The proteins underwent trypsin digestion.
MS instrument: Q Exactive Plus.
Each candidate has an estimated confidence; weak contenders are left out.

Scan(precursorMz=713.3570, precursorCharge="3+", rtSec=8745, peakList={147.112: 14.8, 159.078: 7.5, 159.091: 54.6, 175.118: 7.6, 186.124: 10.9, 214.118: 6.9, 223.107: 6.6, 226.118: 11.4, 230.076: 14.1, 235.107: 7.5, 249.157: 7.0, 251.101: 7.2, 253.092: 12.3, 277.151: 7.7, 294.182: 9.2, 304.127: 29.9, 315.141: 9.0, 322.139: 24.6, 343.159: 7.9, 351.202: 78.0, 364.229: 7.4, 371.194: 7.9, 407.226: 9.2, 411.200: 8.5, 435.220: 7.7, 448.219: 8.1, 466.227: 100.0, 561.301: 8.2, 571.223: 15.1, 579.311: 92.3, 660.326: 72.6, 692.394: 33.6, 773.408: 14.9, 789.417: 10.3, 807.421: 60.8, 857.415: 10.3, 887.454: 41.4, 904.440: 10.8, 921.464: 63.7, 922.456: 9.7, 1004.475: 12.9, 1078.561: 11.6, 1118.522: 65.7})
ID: ASYLIHDGFNVNDILN[Deamidated]GFK
Probability: 0.99
Close rivals: -
Modifications: deamidation on N16
Calculated monoisotopic mass: 2137.0480 Da
Precursor error: +0.5 ppm
Cleavages seen: 14 of 18
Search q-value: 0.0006
Protein's organism: Plasmodium berghei
Observed mass: 2137.049 Da
Stretches of unproven order: A1-S2, I5-G8
Annotation: y1 147.112, y2 294.182, y3 351.202, y4 466.227, y5 579.311, y6 692.394, y7 807.421, y8 921.464, b2 159.078, b3 322.139, b4 435.220, b8 857.415, b9 1004.475, b10 1118.522, y2-NH3 277.151, y4-H2O 448.219, y7-H2O 789.417, y8-NH3 904.440, b3-H2O 304.127, a4 407.226, int(NV-CO) 186.124, int(NV) 214.118, int(SY-CO) 223.107, int(ND) 230.076, int(SY) 251.101, int(HD) 253.092, int(NDI) 343.159